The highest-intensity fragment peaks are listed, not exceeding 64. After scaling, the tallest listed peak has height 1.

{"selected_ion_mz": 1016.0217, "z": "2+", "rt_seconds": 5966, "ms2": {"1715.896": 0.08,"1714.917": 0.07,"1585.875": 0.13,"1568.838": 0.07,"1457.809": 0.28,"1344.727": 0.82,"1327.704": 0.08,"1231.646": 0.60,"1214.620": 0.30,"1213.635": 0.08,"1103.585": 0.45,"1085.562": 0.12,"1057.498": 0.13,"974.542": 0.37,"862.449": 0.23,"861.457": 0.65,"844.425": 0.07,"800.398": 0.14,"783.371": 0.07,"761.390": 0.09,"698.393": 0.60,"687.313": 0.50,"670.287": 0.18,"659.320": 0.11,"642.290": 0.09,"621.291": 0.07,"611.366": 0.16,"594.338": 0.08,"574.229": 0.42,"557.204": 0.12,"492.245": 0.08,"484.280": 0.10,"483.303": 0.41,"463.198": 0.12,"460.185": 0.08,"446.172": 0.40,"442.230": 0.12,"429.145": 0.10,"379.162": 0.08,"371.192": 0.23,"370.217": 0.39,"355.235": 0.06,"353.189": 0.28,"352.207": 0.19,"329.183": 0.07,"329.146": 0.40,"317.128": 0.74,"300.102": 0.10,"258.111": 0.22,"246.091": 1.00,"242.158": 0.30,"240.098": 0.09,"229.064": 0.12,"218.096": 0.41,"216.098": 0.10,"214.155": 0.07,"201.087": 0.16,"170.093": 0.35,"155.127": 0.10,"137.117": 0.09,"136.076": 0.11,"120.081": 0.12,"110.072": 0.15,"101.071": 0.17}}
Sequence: NMAEQIIQEIYSQIQSK(+8) - 99%
Modifications: a heavy SILAC label on K17; Formula: C81[13C]6H143N21[15N]2O30S; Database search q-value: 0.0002; Protein: Transketolase (TKT, P29401); Protein's organism: Homo sapiens; Order taken from the database: N1-M2
Fragment annotation: 101.071: imm(Q) | 136.076: imm(Y) | 137.117: y(1)-H2O | 155.127: y(1) | 201.087: internal-AE | 216.098: internal-SQ | 218.096: a(2) | 229.064: b(2)-NH3 | 240.098: internal-EQ-H2O | 242.158: y(2) | 246.091: b(2) | 258.111: internal-EQ | 300.102: b(3)-NH3 | 317.128: b(3) | 329.146: internal-AEQ | 329.183: internal-SQI | 352.207: y(3)-H2O | 353.189: y(3)-NH3 | 355.235: internal-QII | 370.217: y(3) | 371.192: internal-EQI | 379.162: internal-YSQ | 429.145: b(4)-NH3 | 442.230: internal-AEQI | 446.172: b(4) | 460.185: internal-MAEQ | 483.303: y(4) | 484.280: internal-EQII | 492.245: internal-IYSQ | 557.204: b(5)-NH3 | 574.229: b(5) | 594.338: y(5)-NH3 | 611.366: y(5) | 659.320: a(6) | 670.287: b(6)-NH3 | 687.313: b(6) | 698.393: y(6) | 783.371: b(7)-NH3 | 800.398: b(7) | 844.425: y(7)-NH3 | 861.457: y(7) | 974.542: y(8) | 1057.498: b(9) | 1103.585: y(9) | 1213.635: y(10)-H2O | 1214.620: y(10)-NH3 | 1231.646: y(10) | 1327.704: y(11)-NH3 | 1344.727: y(11) | 1457.809: y(12) | 1568.838: y(13)-NH3 | 1585.875: y(13) | 1714.917: y(14)

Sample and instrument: Sample origin: Homo sapiens. Sample details: strain: SNU-1; material: cells; health: stomach cancer; fraction: fraction 7. enzyme=trypsin. Instrument and fragmentation method: Q Exactive, HCD.